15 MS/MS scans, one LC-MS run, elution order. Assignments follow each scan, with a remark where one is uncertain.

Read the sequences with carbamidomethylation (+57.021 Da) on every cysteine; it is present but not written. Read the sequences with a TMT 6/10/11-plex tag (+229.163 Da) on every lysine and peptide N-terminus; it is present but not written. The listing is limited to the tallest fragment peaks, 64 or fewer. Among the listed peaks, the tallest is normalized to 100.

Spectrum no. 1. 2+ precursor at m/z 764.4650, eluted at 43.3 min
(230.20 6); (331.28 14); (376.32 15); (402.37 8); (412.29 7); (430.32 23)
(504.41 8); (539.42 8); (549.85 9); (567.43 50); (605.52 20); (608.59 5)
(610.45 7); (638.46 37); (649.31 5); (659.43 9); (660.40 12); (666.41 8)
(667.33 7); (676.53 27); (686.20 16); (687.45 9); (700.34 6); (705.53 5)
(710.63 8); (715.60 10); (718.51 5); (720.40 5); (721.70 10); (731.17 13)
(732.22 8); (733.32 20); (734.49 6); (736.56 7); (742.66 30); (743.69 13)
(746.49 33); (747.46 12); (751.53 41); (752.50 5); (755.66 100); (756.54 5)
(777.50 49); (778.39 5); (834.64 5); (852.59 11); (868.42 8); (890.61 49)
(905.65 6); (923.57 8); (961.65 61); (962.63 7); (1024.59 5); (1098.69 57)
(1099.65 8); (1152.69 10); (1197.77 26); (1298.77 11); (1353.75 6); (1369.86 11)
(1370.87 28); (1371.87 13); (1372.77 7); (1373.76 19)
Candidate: TVHAITATQK (confidence 0.99)
Matched peaks:
331.28 b1
376.32 y1
402.37 a2
412.29 b2-H2O
430.32 b2
504.41 y2
539.42 a3
549.85 y8++
567.43 b3
605.52 y3
610.45 a4
638.46 b4
659.43 y4-NH3
676.53 y4
751.53 b5
752.50 b5 iso1
755.66 precursor-H2O++
777.50 y5
778.39 y5 iso1
834.64 b6-H2O
852.59 b6
890.61 y6
905.65 b7-H2O
923.57 b7
961.65 y7
962.63 y7 iso1
1024.59 b8
1098.69 y8
1099.65 y8 iso1
1152.69 b9
1197.77 y9

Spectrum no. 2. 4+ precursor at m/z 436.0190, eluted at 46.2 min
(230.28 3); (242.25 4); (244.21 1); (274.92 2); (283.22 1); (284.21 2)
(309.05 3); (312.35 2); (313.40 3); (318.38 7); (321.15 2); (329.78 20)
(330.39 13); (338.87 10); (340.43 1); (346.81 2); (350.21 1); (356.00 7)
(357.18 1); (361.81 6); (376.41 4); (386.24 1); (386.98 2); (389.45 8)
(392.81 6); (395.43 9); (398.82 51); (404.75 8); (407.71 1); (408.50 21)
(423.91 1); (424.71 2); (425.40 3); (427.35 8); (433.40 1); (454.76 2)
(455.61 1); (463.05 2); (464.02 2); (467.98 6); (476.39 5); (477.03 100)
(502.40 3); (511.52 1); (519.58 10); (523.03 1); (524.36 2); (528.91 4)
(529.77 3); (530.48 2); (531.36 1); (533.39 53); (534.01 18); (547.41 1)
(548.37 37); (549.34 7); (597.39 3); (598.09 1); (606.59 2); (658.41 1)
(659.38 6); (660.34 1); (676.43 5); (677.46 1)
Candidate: IKDHIQN(deam)GK (confidence 0.95)
Matched peaks:
338.87 y4++
376.41 y1
395.43 y5++
398.82 b6+++
408.50 b3++
477.03 b4++
533.39 b5++
548.37 y3
549.34 y3 iso1
597.39 b6++
676.43 y4
677.46 y4 iso1

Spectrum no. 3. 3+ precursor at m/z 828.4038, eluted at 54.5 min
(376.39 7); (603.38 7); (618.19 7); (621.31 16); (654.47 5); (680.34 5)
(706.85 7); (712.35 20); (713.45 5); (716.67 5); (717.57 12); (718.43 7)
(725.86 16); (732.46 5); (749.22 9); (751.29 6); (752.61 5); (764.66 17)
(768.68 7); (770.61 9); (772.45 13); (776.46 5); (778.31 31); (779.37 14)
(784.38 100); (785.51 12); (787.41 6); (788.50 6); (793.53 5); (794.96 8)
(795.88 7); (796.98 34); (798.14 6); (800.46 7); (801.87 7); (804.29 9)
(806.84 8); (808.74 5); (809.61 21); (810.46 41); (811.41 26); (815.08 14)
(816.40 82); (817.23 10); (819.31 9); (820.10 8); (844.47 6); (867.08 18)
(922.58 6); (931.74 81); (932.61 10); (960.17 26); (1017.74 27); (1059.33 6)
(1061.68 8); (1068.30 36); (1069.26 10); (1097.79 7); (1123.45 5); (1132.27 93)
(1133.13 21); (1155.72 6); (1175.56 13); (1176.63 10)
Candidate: NEVNGTSEDIKSEGDTQSN at M+1 (confidence 0.98)
Matched peaks:
603.38 y6-H2O
621.31 y6
654.47 y10++
712.35 y11++
732.46 y7-H2O
776.46 y12++
819.31 y8-H2O
844.47 b6
867.08 b12++
931.74 b13++
960.17 b14++
1017.74 b15++
1068.30 b16++
1132.27 b17++
1175.56 b9 or b18++

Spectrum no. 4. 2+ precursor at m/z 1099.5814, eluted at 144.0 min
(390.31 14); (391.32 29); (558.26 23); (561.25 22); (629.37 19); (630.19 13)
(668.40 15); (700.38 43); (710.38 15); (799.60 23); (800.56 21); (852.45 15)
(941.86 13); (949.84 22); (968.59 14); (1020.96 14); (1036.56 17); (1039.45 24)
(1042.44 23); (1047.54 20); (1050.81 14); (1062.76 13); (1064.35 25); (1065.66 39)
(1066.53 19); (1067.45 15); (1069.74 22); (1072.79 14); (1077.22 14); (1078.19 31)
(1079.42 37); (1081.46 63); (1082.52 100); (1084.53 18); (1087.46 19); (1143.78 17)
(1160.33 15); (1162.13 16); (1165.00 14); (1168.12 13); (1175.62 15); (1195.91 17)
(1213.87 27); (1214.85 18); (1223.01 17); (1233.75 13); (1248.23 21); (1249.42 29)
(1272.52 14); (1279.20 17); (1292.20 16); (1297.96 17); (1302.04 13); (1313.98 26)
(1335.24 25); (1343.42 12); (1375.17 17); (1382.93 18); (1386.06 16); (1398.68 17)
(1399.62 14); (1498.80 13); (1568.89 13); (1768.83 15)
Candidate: SIQAAVSVDPFYEMLAAR at M+1 (confidence 0.30) / AEEASSWGQFGLSSRK (confidence 0.10) / anything else (confidence 0.60)
The evidence is split between these peptides.
Matched peaks (best match):
558.26 b3
561.25 y5
629.37 b4
700.38 b5
799.60 b6
968.59 b8-NH3
1082.52 b9-H2O
1398.68 y12
1399.62 y12 iso1
1568.89 y14

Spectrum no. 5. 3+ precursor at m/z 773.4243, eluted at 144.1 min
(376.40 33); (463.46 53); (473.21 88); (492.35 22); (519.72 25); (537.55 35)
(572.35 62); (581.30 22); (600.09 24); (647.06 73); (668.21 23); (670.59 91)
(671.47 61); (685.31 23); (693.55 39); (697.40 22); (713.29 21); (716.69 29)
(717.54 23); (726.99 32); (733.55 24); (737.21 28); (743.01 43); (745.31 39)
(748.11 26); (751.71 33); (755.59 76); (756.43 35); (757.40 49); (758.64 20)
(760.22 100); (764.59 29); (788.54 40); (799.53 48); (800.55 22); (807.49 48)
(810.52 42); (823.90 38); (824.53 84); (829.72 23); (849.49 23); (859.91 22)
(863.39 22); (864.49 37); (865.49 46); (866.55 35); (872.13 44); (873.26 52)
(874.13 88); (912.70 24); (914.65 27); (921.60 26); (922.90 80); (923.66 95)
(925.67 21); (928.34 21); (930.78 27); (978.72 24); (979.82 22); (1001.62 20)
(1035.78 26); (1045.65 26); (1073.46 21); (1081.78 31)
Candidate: FNLLAHLADDLGHVVPNSR at M+1 (confidence 0.99)
Matched peaks:
463.46 b6++ or a2
473.21 y4
572.35 y5
670.59 b10++
726.99 b11++
755.59 b12++
788.54 b5
823.90 b13++
865.49 y8
922.90 b15++
925.67 b6
978.72 y9

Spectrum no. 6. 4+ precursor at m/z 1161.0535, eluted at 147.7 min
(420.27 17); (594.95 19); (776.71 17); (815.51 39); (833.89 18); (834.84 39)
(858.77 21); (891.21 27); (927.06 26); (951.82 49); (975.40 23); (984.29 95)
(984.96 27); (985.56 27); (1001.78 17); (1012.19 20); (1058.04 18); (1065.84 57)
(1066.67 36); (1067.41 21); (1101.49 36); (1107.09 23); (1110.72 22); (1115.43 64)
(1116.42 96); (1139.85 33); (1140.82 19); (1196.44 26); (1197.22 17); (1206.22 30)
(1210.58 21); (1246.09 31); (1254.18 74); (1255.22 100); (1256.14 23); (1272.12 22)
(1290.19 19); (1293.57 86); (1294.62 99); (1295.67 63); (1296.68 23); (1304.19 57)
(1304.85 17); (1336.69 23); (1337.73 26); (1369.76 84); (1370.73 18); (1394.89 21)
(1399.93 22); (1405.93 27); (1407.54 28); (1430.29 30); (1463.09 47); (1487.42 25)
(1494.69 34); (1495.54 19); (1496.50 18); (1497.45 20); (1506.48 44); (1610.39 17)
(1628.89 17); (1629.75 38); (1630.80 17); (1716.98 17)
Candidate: NNKPLYSFEDN(deam)ADYVYDVMWSPTHPALFACVDGMGR at M+2 (confidence 0.80) / NN(deam)KPLYSFEDNADYVYDVMWSPTHPALFACVDGMGR at M+2 (confidence 0.05) / anything else (confidence 0.15)
Matched peaks (best match):
420.27 y4
594.95 b6++
776.71 b9++
815.51 b3
833.89 b10++
927.06 b12++
984.96 b13++
1012.19 y9
1196.44 y11
1255.22 y22++
1293.57 y12
1304.19 b18++
1336.69 y23++
1369.76 b19++
1407.54 b32+++
1463.09 b20++
1487.42 y26++
1497.45 b21-H2O++
1506.48 b21++
1628.89 y15

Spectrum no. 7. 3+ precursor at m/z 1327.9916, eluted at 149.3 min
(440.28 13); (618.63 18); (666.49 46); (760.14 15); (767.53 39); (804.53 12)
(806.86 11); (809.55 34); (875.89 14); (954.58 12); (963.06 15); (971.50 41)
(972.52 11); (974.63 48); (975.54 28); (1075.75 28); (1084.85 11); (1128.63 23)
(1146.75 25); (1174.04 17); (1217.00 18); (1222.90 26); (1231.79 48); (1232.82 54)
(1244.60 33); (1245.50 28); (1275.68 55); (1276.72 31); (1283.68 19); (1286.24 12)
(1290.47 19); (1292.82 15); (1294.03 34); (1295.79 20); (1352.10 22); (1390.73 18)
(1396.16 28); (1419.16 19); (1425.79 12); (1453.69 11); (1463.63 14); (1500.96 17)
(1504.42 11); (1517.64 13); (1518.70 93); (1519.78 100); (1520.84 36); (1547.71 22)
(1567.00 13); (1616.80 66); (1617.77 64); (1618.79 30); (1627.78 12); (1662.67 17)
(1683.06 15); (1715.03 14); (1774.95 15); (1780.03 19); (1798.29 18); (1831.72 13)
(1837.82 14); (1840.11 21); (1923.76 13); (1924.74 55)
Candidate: LQFWAVTAENEPSAGLLSGYPFQ(deam)CLGFTPEHQR at M+1 (confidence 0.55) / LQFWAVTAENEPSAGLLSGYPFQCLGFTPEHQR at M+2 (confidence 0.30) / anything else (confidence 0.15)
A deamidated peptide is hard to tell from a heavier isotope of the unmodified one.
Matched peaks (best match):
440.28 y3
618.63 b3
666.49 y5
767.53 y6
804.53 b4
809.55 y13++
963.06 y16++
971.50 y8
974.63 b6
975.54 b6 iso1
1075.75 b7
1128.63 b8-H2O
1146.75 b8
1244.60 y10
1245.50 y10 iso1
1275.68 b9
1276.72 b9 iso1
1295.79 b22-H2O++
1453.69 y26++
1500.96 b11-H2O
1504.42 y27++
1518.70 b11
1519.78 b11 iso1
1837.82 y15
1840.11 b31++
1924.74 y16

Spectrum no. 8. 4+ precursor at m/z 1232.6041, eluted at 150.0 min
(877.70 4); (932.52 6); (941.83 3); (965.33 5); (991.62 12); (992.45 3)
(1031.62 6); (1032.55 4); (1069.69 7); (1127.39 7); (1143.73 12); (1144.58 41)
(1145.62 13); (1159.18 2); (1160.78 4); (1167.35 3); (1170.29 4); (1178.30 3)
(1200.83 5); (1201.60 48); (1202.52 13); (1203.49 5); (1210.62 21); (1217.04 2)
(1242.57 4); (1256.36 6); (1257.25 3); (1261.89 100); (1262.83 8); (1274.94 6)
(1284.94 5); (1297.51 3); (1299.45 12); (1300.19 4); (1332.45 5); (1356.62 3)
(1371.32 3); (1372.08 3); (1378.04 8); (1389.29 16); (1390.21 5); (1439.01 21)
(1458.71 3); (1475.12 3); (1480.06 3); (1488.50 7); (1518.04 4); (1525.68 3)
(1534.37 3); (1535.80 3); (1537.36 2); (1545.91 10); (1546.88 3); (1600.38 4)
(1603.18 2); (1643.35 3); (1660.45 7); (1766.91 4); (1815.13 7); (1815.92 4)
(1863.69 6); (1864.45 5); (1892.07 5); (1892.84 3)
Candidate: EESLEDVLGPPPDNDDVVNDFDIEDEVVEVENREENLLK at M+1 (confidence 0.90)
Matched peaks:
932.52 b6
1031.62 b7
1032.55 b7 iso1
1143.73 y17++
1144.58 b8
1145.62 b8 iso1
1201.60 b9
1202.52 b9 iso1
1210.62 y29+++
1261.89 y31+++
1274.94 y19++
1299.45 y32+++
1378.04 b23++
1389.29 y21++
1439.01 y22++
1488.50 y23++
1545.91 y24++
1660.45 y26++
1815.13 y29++
1863.69 y30++
1892.07 y31++

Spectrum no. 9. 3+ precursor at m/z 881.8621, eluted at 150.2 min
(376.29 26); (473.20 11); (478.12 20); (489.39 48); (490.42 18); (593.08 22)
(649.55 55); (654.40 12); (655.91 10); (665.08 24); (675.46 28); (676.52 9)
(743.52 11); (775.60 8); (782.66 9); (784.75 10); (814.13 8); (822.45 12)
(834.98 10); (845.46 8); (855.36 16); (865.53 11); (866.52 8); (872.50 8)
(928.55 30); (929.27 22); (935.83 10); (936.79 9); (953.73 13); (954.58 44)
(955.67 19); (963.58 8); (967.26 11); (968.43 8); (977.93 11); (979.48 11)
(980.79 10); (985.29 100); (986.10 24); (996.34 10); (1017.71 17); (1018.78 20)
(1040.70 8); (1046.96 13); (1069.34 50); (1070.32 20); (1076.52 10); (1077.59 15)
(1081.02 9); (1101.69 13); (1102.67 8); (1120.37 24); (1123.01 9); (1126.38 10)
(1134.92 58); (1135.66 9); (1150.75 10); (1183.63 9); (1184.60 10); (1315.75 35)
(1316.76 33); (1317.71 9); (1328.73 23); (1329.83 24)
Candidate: LN(deam)GQVLVFTLPLTDQVSVIK (confidence 0.75) / LNGQ(deam)VLVFTLPLTDQVSVIK (confidence 0.05) / anything else (confidence 0.20)
These differ only in where the modification sits.
Matched peaks (best match):
376.29 y1
489.39 y2
490.42 y2 iso1
649.55 b10-H2O++
665.08 y10++
675.46 y4
676.52 y4 iso1
814.13 b13++
845.46 y13++
935.83 b15++
954.58 b7
955.67 b7 iso1
985.29 b16++
1017.71 y7
1069.34 b18-H2O++
1101.69 b8
1102.67 b8 iso1
1134.92 b19++
1315.75 b10
1316.76 b10 iso1
1328.73 y10

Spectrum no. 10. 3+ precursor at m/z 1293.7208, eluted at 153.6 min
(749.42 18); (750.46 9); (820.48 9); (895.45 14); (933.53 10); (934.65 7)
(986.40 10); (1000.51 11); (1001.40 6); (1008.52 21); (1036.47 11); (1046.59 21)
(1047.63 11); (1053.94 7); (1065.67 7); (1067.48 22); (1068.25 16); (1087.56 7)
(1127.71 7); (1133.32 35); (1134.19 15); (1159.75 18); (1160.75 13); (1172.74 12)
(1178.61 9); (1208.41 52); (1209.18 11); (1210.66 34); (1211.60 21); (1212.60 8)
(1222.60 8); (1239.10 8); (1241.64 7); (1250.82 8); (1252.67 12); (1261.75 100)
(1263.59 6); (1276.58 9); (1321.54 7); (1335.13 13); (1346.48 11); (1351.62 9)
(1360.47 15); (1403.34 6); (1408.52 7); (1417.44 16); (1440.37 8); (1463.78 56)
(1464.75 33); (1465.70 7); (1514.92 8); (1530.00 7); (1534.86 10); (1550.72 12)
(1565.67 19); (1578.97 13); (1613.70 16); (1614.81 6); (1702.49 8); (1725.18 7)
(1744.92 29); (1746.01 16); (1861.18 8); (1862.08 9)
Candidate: SIFGDALLIEPLDKYPLAPGVPLPSPQDLMGR at M+1 (confidence 0.90)
Matched peaks:
749.42 b5
750.46 b5 iso1
820.48 b6
933.53 b7
934.65 b7 iso1
986.40 b14++
1000.51 y9
1001.40 y9 iso1
1046.59 b8
1047.63 b8 iso1
1133.32 y19++
1159.75 b9
1160.75 b9 iso1
1172.74 b17++
1208.41 b18++
1210.66 y11
1211.60 y11 iso1
1335.13 b21++
1360.47 y23++
1463.78 y14
1464.75 y14 iso1
1530.00 y26++
1534.86 y15
1565.67 y27++
1725.18 y30++
1744.92 y17
1746.01 y17 iso1

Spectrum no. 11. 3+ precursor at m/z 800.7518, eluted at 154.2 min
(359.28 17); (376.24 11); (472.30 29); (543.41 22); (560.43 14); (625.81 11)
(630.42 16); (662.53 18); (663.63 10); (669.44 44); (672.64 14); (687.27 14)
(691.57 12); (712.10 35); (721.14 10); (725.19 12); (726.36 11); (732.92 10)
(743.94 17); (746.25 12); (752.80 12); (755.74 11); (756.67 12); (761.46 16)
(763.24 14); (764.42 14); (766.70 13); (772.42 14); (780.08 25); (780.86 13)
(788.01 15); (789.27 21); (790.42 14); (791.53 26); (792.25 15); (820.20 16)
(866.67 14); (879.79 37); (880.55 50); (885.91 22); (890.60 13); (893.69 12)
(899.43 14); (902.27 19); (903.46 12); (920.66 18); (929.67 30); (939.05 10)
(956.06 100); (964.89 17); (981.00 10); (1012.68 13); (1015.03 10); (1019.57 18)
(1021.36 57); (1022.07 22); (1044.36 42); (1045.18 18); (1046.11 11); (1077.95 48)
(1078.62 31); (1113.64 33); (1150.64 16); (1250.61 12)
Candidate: GN(deam)GPLPLGGSGLMEEMSALLAR (confidence 0.90)
Matched peaks:
359.28 y3
472.30 y4
543.41 y5
560.43 b11-H2O++
625.81 b12++
630.42 y6
669.44 b5
691.57 b13++
732.92 y14++
761.46 y7
866.67 y17++
885.91 b16++
890.60 y8
920.66 b17-H2O++
929.67 b17++
956.06 b18-H2O++
1012.68 b19-H2O++
1019.57 y9
1021.36 b19++
1077.95 b20++
1113.64 b21++
1150.64 y10

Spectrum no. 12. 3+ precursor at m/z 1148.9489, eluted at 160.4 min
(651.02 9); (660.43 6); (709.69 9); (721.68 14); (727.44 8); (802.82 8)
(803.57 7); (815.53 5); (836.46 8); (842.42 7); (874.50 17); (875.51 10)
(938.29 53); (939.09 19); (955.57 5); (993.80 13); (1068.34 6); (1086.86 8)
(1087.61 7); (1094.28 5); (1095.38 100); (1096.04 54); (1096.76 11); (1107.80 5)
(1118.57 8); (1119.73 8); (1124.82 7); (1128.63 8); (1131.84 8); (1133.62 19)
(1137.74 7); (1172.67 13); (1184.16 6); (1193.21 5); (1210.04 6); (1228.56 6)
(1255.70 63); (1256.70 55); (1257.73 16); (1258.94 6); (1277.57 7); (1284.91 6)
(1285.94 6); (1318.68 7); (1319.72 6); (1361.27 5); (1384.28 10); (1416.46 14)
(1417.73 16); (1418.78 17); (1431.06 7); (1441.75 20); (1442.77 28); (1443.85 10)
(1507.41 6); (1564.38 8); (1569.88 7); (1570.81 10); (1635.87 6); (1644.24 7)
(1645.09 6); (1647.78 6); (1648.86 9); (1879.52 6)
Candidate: GGLNGVDIYSLVTENIQWPNGITLDLLSGR at M+1 (confidence 0.60) / GGLNGVDIYSLVTENIQWPN(deam)GITLDLLSGR (confidence 0.25) / anything else (confidence 0.15)
A deamidated peptide is hard to tell from a heavier isotope of the unmodified one.
Matched peaks (best match):
660.43 y6
721.68 y13++
727.44 b6
842.42 b7
874.50 y8
875.51 y8 iso1
938.29 b16++
955.57 b8
1095.38 b18++
1118.57 b9
1255.70 y12
1256.70 y12 iso1
1285.94 b22++
1318.68 b11
1319.72 b11 iso1
1417.73 b12
1418.78 b12 iso1
1441.75 y13
1569.88 y14
1570.81 y29-NH3++ or y29-H2O++
1647.78 b14

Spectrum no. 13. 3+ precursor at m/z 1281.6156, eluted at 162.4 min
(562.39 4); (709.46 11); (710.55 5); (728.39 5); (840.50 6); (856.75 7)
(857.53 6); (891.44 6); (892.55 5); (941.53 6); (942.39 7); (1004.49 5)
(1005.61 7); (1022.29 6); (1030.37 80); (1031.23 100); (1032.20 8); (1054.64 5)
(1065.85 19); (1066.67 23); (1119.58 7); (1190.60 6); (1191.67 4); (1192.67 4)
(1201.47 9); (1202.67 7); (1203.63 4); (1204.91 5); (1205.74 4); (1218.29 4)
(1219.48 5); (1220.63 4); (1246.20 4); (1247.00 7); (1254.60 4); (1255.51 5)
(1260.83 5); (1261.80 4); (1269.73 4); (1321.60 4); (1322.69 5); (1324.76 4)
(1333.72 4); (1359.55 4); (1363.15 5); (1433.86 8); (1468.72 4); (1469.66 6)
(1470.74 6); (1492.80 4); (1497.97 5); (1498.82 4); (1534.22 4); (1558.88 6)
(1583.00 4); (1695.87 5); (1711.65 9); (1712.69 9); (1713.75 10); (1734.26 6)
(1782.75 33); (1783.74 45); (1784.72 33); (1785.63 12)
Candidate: NPTDAYLDAMM(ox)NEAPGPIN(deam)FTMFLTMFGEK at M+1 (confidence 0.55) / NPTDAYLDAMM(ox)N(deam)EAPGPINFTMFLTMFGEK at M+1 (confidence 0.15) / NPTDAYLDAMM(ox)NEAPGPINFTMFLTMFGEK at M+2 (confidence 0.15)
A deamidated peptide is hard to tell from a heavier isotope of the unmodified one.
Matched peaks (best match):
562.39 y3
709.46 y4
710.55 y4 iso1
728.39 b5
840.50 y5
891.44 b6
941.53 y6
1004.49 b7
1030.37 y16++
1054.64 y7
1065.85 y17++ or b18-NH3++
1119.58 b8
1190.60 b9
1191.67 b9 iso1
1201.47 y8
1202.67 y8 iso1
1433.86 y10
1468.72 b11
1492.80 b25-H2O++
1695.87 y12
1711.65 b13
1712.69 b13 iso1
1782.75 b14
1783.74 b14 iso1

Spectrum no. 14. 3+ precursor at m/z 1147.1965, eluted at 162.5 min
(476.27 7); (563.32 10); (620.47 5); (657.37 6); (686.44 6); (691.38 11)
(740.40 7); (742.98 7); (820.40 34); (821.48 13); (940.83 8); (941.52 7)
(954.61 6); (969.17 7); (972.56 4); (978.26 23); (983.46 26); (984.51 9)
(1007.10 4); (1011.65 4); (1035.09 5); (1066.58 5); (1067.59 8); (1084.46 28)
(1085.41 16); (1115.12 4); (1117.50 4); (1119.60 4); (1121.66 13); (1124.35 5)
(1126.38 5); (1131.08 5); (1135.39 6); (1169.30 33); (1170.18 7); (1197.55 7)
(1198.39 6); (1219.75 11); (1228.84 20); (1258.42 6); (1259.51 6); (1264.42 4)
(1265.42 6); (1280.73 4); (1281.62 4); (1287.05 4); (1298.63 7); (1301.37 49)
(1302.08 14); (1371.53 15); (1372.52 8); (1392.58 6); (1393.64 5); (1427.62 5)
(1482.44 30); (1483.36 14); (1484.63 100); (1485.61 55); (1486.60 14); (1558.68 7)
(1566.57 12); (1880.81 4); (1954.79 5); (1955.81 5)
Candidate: GM(ox)GESCFEDLLPWLMETLTYEQSSVDR at M+1 (confidence 0.99)
Matched peaks:
476.27 y4
563.32 y5
691.38 y6
820.40 y7
821.48 y7 iso1
969.17 y16-H2O++
978.26 y16++
983.46 y8
984.51 y8 iso1
1066.58 y9-H2O
1084.46 y9
1085.41 y9 iso1
1121.66 b17++
1169.30 b18-H2O++
1197.55 y10
1198.39 y10 iso1
1219.75 b19-H2O++
1228.84 b19++
1258.42 b9
1298.63 y11
1301.37 b20-H2O++
1371.53 b10
1372.52 b10 iso1
1427.62 y12
1482.44 b23++
1484.63 b11
1485.61 b11 iso1
1558.68 y13
1566.57 b25-H2O++
1880.81 b14
1954.79 y16
1955.81 y16 iso1

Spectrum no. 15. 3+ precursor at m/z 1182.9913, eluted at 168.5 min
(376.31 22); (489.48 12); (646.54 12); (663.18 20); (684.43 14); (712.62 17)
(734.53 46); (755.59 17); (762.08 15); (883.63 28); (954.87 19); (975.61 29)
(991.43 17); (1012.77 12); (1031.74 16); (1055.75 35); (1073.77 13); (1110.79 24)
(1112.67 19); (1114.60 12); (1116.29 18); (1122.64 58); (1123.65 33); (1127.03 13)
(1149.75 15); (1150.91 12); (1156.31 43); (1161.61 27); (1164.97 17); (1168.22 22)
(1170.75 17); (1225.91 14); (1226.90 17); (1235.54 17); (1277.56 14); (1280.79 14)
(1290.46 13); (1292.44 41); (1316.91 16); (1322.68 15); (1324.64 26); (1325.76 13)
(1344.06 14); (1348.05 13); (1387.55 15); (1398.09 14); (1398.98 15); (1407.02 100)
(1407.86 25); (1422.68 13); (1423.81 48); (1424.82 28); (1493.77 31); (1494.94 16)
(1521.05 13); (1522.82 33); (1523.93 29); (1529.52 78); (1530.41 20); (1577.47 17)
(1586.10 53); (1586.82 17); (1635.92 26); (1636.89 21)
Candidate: LDLLAQAGVDVVVLDSSQGNSIFQINMIK at M+1 (confidence 0.99)
Matched peaks:
376.31 y1
489.48 y2
684.43 b4
734.53 y4
755.59 b5
883.63 b6
975.61 y6
1012.77 y16++
1055.75 b19++
1110.79 b9
1112.67 b20++
1122.64 y7
1123.65 y7 iso1
1156.31 b21++
1161.61 y19++
1235.54 y8
1322.68 y9
1324.64 b11
1325.76 b11 iso1
1407.02 b25++
1423.81 b12
1424.82 b12 iso1
1493.77 y11
1494.94 y11 iso1
1522.82 b13
1523.93 b13 iso1
1529.52 b27++
1586.10 b28++
1635.92 b14
1636.89 b14 iso1

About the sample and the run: Sample: Homo sapiens. Proteins were subjected to digestion with trypsin. Note that the data were acquired on Orbitrap Fusion Lumos with CID fragmentation. The fragment scans are low resolution (about ±0.5 m/z).